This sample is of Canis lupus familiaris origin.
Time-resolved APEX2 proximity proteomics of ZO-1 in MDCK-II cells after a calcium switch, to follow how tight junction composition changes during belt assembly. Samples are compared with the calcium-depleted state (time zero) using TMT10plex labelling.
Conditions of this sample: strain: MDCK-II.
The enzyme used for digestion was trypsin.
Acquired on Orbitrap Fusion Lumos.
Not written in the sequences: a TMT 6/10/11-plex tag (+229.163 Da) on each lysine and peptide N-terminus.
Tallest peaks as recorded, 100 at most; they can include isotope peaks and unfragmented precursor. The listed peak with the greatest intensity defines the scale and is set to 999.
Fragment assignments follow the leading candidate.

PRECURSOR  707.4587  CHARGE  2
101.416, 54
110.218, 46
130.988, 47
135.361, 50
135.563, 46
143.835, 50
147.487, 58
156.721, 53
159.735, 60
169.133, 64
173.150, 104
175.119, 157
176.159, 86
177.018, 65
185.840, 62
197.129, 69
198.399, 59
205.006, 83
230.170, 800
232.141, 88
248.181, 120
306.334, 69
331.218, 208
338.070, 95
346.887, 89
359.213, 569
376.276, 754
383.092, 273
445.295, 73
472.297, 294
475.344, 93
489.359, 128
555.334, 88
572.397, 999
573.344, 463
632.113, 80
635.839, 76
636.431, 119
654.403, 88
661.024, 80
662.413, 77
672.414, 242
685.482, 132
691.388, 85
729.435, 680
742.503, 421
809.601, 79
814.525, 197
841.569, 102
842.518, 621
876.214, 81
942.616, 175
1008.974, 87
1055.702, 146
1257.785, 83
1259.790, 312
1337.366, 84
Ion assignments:
y1 +K: 376.28
y2 +V: 475.34
y3 +P: 572.40
y4 +L: 685.48
y5 +G: 742.50
y6 +V: 841.57
y7 +T: 942.62
y8 +I: 1055.70
b1 +E: 359.21
b2 +I: 472.30
b3 +T: 573.34
b4 +V: 672.41
b5 +G: 729.44
b6 +L: 842.52
b3-H2O: 555.33
b4-H2O: 654.40
a1: 331.22
a6: 814.53
int. PV-CO: 169.13
int. PV: 197.13
cleaved tag: 230.17
Proposed sequence: EITVGLPVK
Probability: 0.99
Lower-ranked matches: nothing close
Modifications: only the fixed ones
Formula: C60[13C]8H118N12[15N]2O17
Monoisotopic mass: 1412.9008 Da
Mass error: +1.4 ppm
Cleavages seen: 8 of 8
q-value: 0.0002